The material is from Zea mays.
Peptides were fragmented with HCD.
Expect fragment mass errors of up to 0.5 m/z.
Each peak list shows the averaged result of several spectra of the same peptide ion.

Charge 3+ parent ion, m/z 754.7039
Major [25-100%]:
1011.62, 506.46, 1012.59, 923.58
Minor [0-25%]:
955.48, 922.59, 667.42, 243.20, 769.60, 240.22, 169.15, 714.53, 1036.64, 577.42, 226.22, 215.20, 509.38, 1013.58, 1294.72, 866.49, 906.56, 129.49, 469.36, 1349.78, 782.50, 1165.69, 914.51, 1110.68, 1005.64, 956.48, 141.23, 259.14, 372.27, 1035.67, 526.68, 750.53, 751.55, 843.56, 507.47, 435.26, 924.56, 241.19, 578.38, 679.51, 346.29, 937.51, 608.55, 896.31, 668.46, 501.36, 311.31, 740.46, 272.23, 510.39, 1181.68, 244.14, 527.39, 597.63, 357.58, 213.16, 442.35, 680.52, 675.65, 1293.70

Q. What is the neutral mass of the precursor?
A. The neutral mass is 2261.090 Da, from (m/z − 1.00728) × 3.

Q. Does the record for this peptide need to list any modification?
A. None.

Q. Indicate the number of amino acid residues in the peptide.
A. It has 22 residues.

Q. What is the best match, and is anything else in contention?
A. MDPKPDASAPAAVPAEHAAYPR
Estimated probability: 99%

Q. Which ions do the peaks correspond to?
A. y9 = 1011.62; y4 = 506.46; y9 isotope = 1012.59; b6-NH3 = 667.42; y6 = 714.53; y5 = 577.42; y13 = 1349.78; y10 = 1110.68; b21-H2O++ = 1035.67; y4 isotope = 507.47; y3 = 435.26; y5 isotope = 578.38; b6-NH3 isotope = 668.46; y2 = 272.23; y11 = 1181.68; y13++ = 675.65

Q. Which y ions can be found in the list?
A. y2, y3, y4, y5, y6, y9, y10, y11 and y13.

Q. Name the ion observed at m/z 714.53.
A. The annotation at m/z 714.53 is y6, which stands for the last 6 residues (HAAYPR), charge 1+.